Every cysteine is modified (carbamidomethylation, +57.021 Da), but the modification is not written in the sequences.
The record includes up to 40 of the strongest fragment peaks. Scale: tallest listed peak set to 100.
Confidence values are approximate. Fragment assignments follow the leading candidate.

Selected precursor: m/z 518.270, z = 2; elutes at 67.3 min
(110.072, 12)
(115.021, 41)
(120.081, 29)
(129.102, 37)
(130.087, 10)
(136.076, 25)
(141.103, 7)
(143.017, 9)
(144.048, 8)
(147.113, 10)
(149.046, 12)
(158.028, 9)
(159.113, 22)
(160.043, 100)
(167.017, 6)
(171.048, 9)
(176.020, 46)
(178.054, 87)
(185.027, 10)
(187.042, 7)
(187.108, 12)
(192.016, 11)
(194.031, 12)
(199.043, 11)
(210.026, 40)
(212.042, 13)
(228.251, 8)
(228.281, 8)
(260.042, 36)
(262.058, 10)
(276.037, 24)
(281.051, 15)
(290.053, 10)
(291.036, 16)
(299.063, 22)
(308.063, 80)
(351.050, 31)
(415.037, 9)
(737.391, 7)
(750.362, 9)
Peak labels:
mz,ion
147.11,y1
750.36,y6
187.11,b2
129.10,y1-H2O
130.09,y1-NH3
159.11,a2
Match: SVVGIWSCK [90%]
Monoisotopic mass: 1034.5219 Da | Cleavages seen: 3 of 8 | Measured neutral mass: 1034.525 Da | Order taken from the database: S1-V2, G4-C8

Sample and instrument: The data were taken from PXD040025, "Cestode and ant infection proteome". The analysed material came from Temnothorax nylanderi. The peptides come from proteins digested with trypsin. Run on Q Exactive HF, fragmented with HCD.